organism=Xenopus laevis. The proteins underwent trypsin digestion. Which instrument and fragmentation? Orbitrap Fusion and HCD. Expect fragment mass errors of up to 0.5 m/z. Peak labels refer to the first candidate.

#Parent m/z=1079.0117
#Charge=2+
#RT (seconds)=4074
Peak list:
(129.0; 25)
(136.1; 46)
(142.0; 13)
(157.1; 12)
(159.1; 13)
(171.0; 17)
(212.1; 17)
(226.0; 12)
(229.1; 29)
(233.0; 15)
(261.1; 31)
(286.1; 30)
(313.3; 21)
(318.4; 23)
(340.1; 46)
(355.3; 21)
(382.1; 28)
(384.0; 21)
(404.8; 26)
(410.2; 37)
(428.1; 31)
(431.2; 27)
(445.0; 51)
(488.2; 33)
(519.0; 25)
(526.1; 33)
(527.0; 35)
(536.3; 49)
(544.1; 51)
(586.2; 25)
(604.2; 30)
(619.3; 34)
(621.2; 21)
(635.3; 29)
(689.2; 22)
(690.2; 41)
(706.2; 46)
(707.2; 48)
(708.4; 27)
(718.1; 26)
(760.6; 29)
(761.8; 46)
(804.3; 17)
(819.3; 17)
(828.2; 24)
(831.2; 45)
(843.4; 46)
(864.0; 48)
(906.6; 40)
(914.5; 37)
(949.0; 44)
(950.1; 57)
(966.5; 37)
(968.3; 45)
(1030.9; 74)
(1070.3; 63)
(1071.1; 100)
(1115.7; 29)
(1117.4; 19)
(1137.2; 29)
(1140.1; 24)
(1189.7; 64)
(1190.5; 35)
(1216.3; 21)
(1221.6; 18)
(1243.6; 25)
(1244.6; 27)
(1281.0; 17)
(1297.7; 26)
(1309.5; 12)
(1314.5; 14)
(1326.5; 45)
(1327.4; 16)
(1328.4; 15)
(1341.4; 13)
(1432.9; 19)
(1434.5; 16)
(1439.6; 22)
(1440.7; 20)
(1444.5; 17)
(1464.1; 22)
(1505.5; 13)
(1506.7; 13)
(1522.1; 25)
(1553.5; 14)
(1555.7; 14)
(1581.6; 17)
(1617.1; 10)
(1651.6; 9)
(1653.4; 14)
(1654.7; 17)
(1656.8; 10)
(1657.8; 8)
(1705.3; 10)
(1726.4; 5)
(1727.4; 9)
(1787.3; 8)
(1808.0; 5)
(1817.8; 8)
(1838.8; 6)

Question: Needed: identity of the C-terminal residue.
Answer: That is lysine (K).

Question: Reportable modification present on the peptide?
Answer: No, there is none to report.

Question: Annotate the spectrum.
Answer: y2 = 261.1; y4 = 431.2; y5 = 488.2; y6 = 619.3; y7 = 706.2; y8 = 843.4; y9 = 914.5; y11 = 1189.7; y12 = 1326.5; y13 = 1439.6; y14 = 1553.5; y15 = 1654.7; y15 2+ = 828.2; y16 = 1817.8; y19 2+ = 1030.9; b3 = 212.1; b4 = 340.1; b6 = 604.2; b7 = 718.1; b8 = 831.2; b9 = 968.3; b11 = 1243.6; b12 = 1314.5; b16 = 1726.4; b16 2+ = 864.0; b18 2+ = 949.0; y1-H2O = 129.0; y7-NH3 = 689.2; y12-NH3 = 1309.5; b6-H2O = 586.2; b12-NH3 = 1297.7; b13-NH3 = 1434.5; b15-H2O = 1651.6; precursor-H2O 2+ = 1070.3; immonium Y = 136.1; y11 13C = 1190.5; y12 13C = 1327.4; y13 13C = 1440.7

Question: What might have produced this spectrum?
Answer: PGGQYTNLHFQAHSMGLGNK
Posterior probability: 90%
Runners-up: none in contention

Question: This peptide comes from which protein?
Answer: Pyruvate carboxylase (LOC108715122, A0A1L8GCZ4), residues 867 to 886 (other genes whose proteins hold it: 1).

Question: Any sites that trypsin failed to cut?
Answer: None.

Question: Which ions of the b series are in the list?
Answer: b3, b4, b6, b7, b8, b9, b11, b12, b16 and b18.